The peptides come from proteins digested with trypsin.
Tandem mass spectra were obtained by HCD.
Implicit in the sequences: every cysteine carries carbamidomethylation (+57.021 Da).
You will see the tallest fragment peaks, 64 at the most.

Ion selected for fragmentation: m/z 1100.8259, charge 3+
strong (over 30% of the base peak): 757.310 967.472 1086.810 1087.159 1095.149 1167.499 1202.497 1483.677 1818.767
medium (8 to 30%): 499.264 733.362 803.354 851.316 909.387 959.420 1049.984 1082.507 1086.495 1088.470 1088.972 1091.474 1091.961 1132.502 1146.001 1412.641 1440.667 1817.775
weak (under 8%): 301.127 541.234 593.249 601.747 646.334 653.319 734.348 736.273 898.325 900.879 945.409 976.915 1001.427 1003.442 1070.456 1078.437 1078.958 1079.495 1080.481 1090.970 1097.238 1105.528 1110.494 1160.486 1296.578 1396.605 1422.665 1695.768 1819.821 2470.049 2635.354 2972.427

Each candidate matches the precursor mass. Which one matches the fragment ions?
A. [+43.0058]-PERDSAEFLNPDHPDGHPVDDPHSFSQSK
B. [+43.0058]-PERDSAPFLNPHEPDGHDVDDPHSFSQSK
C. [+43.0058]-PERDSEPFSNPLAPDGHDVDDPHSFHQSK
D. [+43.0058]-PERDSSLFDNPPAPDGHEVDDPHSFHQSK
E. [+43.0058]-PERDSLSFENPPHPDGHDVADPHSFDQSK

Best fit: C
Matches (b and y ions) = 3 for A, 1 for B, 21 for C, 8 for D and 2 for E.

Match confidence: very high
Assignments:
499.264,y4
541.234,b4
593.249,b10-NH3(2+)
601.747,b10(2+)
646.334,y5
733.362,y6
757.310,b6
803.354,y14(2+)
900.879,y16-NH3(2+)
909.387,y16(2+)
945.409,b17(2+)
967.472,y8
1001.427,b8
1049.984,y19(2+)
1070.456,b9-H2O
1082.507,y9
1088.470,b9
1095.149,precursor-NH3(3+)
1167.499,b21(2+)
1202.497,b10
1296.578,y11
1412.641,b12
1483.677,b13
1695.768,b15
1817.775,y16
1818.767,y16 iso1